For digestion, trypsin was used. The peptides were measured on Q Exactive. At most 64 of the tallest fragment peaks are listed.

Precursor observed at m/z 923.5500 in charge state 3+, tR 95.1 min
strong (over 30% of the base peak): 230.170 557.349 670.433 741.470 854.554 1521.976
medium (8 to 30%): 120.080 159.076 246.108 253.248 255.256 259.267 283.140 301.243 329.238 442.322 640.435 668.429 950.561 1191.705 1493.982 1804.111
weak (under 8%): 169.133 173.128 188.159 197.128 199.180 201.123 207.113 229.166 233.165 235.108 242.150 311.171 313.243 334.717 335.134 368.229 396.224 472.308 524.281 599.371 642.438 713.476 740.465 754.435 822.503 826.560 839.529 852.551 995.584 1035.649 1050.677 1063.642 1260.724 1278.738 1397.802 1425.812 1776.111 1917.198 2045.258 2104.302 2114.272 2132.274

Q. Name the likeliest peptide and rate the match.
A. (+229.16)-VLDLAIPVNK(+229.16)PGQLQSFLLSGT
Match probability: 99%

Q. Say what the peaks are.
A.
immonium F	120.080
y2-H2O	159.076
internal-PV-CO	169.133
internal-LS-CO	173.128
internal-PV	197.128
internal-LS	201.123
internal-SF-CO	207.113
tag ion	230.170
internal-SF	235.108
internal-QL	242.150
y3-H2O	246.108
internal-PGQ	283.140
a1	301.243
internal-PVN	311.171
b1	329.238
internal-PGQL	396.224
b2	442.322
internal-NK(+229.16)	472.308
internal-PGQLQ	524.281
b3	557.349
a4	642.438
internal-PVNK(+229.16)	668.429
b4	670.433
a5	713.476
b5	741.470
internal-PVNK(+229.16)PG	822.503
a6	826.560
b6	854.554
b8	1050.677
a10	1493.982
b10	1521.976
a13	1776.111
b13	1804.111
b14	1917.198
b15	2045.258
b16-H2O	2114.272
b16	2132.274